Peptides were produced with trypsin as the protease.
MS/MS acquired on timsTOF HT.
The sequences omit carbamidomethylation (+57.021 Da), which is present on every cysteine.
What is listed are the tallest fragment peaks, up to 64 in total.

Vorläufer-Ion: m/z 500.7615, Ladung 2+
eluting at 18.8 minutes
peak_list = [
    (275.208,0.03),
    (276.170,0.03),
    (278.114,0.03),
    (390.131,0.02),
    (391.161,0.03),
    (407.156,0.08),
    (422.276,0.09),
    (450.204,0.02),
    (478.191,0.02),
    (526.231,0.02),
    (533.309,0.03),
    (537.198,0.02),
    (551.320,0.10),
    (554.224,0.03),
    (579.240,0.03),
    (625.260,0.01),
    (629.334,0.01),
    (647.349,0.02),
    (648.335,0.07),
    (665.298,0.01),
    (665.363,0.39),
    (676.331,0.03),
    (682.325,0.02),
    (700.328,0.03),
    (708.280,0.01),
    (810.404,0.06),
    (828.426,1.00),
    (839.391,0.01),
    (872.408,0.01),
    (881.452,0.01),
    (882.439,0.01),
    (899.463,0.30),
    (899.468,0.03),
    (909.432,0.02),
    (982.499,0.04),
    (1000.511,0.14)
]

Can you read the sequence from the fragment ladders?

The precursor m/z of 500.7615 at charge 2+ translates to a neutral mass of 999.508 Da.

y series, reading in from the C-terminus, initial value water plus a proton (19.018):
y2 275.208: +256.190 = possibly K + K
y3 422.276: +147.068 = F
y4 551.320: +129.044 = E
y5 665.363: +114.043 = N
y6 828.426: +163.063 = Y
y7 899.463: +71.037 = A
From the final y ion to the whole peptide (MH+): 101.05 = T

Start at 1.007 (a proton) and follow the b series from the N-terminus:
b? 450.204: +449.197 = a gap, left open
b? 579.240: +129.036 = E
From the last b ion to the whole peptide (MH+, less water): 403.27 = a gap, left open

Putting the steps together: TAYNEF<256.190>. This is not a full sequence.

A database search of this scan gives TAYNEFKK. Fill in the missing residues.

256.190: KK, 256.190 by calculation
The peptide's calculated mass is 999.503 Da.

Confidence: very high, 99%
Assignments: y2 275.21 | FK internal 276.17 | YN internal 278.11 | NEF internal 391.16 | YNE internal 407.16 | y3 422.28 | b4 450.20 | AYNE internal 478.19 | y4-H2O 533.31 | y4 551.32 | YNEF internal 554.22 | b5 579.24 | y5-H2O 647.35 | y5-NH3 648.34 | y5 665.36 | y6 828.43 | y7-H2O 881.45 | y7-NH3 882.44 | y7 899.46 | prec 1000.51